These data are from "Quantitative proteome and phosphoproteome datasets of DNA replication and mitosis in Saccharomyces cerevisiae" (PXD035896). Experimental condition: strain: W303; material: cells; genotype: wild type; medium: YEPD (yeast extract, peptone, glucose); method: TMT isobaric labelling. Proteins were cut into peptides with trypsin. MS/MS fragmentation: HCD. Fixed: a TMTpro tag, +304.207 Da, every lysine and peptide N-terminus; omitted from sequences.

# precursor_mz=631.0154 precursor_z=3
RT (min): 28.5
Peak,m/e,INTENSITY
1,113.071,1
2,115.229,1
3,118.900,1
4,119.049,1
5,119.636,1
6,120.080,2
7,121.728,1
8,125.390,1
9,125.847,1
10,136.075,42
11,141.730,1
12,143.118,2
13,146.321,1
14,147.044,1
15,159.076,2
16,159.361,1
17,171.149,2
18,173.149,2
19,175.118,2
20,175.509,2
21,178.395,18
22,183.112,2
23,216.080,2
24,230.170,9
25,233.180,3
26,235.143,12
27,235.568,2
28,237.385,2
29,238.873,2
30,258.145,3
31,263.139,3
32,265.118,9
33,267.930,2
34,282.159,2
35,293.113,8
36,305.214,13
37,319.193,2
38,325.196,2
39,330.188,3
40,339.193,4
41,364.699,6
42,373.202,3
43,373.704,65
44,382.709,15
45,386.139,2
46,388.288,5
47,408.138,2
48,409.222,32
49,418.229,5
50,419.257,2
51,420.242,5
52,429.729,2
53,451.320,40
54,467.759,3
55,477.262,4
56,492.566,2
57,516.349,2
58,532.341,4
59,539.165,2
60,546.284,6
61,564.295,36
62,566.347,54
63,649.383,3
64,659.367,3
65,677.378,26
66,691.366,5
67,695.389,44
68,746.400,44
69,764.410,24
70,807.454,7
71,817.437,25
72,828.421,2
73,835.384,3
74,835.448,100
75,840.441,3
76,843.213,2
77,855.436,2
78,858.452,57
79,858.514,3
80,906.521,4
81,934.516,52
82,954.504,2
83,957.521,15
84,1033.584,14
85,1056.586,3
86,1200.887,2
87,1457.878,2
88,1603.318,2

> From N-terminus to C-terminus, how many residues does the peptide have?
Its length is 12 residues.

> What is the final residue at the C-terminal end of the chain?
Lysine [K].

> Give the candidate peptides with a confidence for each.
DGSISAVVYEDK, confident

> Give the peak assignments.
451.320	y1
566.347	y2
695.389	y3
858.452	y4
429.729	y4++
957.521	y5
1056.586	y6
420.242	b1
477.262	b2
564.295	b3
677.378	b4
764.410	b5
835.448	b6
934.516	b7
1033.584	b8
339.193	y3-H2O++
840.441	y4-H2O
546.284	b3-H2O
659.367	b4-H2O
746.400	b5-H2O
817.437	b6-H2O
649.383	a4
807.454	a6
906.521	a7
159.076	int SA
235.143	int VY-CO
258.145	int GSI
263.139	int VY
265.118	int YE-CO
293.113	int YE
408.138	int YED
136.075	Imm-Y
305.214	tag ion

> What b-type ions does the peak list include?
b1, b2, b3, b4, b5, b6, b7 and b8.